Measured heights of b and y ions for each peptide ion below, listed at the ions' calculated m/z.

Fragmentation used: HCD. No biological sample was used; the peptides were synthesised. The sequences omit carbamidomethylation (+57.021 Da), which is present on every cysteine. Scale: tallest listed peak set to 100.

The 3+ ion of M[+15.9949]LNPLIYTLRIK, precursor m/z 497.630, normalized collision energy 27
147.113;6 = y1
260.197;3 = y2
261.127;35 = b2
265.195;1 = y4^2+
315.719;10 = y5^2+
375.170;26 = b3
397.250;66 = y6^2+
416.298;7 = y3
453.792;23 = y7^2+
472.222;13 = b4
510.334;10 = y8^2+
529.382;24 = y4
558.861;100 = y9^2+
585.307;31 = b5
615.882;82 = y10^2+
630.430;58 = y5
672.424;20 = y11^2+
698.391;17 = b6
793.493;90 = y6
861.454;1 = b7
906.577;32 = y7
1019.661;3 = y8
1116.714;2 = y9

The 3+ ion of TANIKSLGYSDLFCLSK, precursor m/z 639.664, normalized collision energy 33
147.113;14 = y1
173.092;45 = b2
234.145;38 = y2
287.135;29 = b3
327.668;4 = y5^2+
347.229;24 = y3
384.210;5 = y6^2+
400.219;17 = b4
474.761;2 = b9^2+
507.260;55 = y4
518.277;2 = b10^2+
575.791;3 = b11^2+
615.346;7 = b6
654.328;100 = y5
728.430;8 = b7
759.387;20 = y13^2+
767.412;50 = y6
785.452;30 = b8
815.929;3 = y14^2+
872.951;11 = y15^2+
882.439;44 = y7
948.515;10 = b9
969.471;58 = y8
1035.547;1 = b10
1132.534;10 = y9
1150.574;16 = b11
1189.556;19 = y10
1263.658;2 = b12
1302.640;7 = y11
1389.672;15 = y12
1517.767;4 = y13

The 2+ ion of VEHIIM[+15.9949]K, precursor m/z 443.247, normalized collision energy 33
147.113;50 = y1
229.118;27 = b2
240.134;2 = b4^2+
294.148;45 = y2
329.191;100 = y5^2+
366.177;87 = b3
393.713;18 = y6^2+
407.232;60 = y3
479.261;36 = b4
520.316;34 = y4
592.345;16 = b5
657.375;39 = y5
786.418;11 = y6

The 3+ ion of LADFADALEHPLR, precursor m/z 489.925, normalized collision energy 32
175.119;21 = y1
185.128;64 = b2
261.661;9 = y4^2+
288.203;6 = y2
300.155;32 = b3
326.182;4 = y5^2+
382.724;11 = y6^2+
385.256;100 = y3
418.243;28 = y7^2+
447.224;2 = b4
475.756;29 = y8^2+
511.275;51 = y9^2+
518.261;4 = b5
522.315;93 = y4
584.809;31 = y10^2+
642.323;28 = y11^2+
651.357;68 = y5
677.841;19 = y12^2+
704.325;2 = b7
764.441;46 = y6
835.478;41 = y7
950.505;58 = y8
1021.543;36 = y9
1168.611;3 = y10

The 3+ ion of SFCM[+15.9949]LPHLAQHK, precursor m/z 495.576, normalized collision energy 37
147.113;34 = y1
284.172;34 = y2
367.209;21 = y6^2+
412.230;7 = y3
415.735;38 = y7^2+
472.277;3 = y8^2+
483.267;38 = y4
596.352;38 = y5
625.810;7 = y10^2+
655.258;7 = b5
733.410;28 = y6
830.463;100 = y7
943.547;10 = y8

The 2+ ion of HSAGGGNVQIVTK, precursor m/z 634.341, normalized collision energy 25
147.113;11 = y1
225.098;100 = b2
248.160;36 = y2
296.135;16 = b3
340.659;5 = b8^2+
347.229;24 = y3
353.157;4 = b4
404.688;12 = b9^2+
410.178;2 = b5
460.313;9 = y4
461.230;21 = b10^2+
467.200;1 = b6
486.777;1 = y10^2+
510.765;9 = b11^2+
561.289;9 = b12^2+
565.812;9 = y12^2+
581.243;5 = b7
588.372;6 = y5
680.311;8 = b8
687.440;2 = y6
801.483;2 = y7
808.370;21 = b9
858.504;4 = y8
915.526;7 = y9
921.454;29 = b10
972.547;31 = y10
1020.522;29 = b11
1043.584;88 = y11
1121.570;10 = b12
1130.616;55 = y12

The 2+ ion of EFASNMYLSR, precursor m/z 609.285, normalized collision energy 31
175.119;13 = y1
262.151;32 = y2
277.118;26 = b2
348.155;5 = b3
375.235;39 = y3
538.298;68 = y4
669.339;47 = y5
783.382;53 = y6
870.414;90 = y7
941.451;100 = y8
1088.519;3 = y9

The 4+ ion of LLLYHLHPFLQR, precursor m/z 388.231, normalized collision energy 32
175.119;29 = y1
227.175;23 = b2
303.178;17 = y2
304.180;2 = y7^3+
330.695;68 = y5^2+
349.866;10 = y8^3+
399.224;16 = y6^2+
404.221;10 = y9^3+
416.262;59 = y3
441.916;5 = y10^3+
455.767;6 = y7^2+
479.610;2 = y11^3+
524.296;37 = y8^2+
563.330;56 = y4
605.828;31 = y9^2+
640.382;7 = b5
660.383;100 = y5
662.370;18 = y10^2+
797.442;48 = y6
910.526;26 = y7
1047.585;2 = y8

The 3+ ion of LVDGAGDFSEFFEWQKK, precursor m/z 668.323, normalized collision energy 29
147.113;9 = y1
213.160;49 = b2
275.208;13 = y2
328.187;8 = b3
403.266;10 = y3
506.766;1 = y7^2+
589.346;18 = y4
614.803;3 = y9^2+
688.338;12 = y10^2+
718.388;12 = y5
745.851;4 = y11^2+
774.362;26 = y12^2+
775.362;9 = b8
809.880;10 = y13^2+
838.391;33 = y14^2+
865.457;14 = y6
895.905;100 = y15^2+
945.439;12 = y16^2+
1012.525;14 = y7
1141.568;8 = y8
1228.600;17 = y9
1375.668;7 = y10
1490.695;2 = y11
1547.717;3 = y12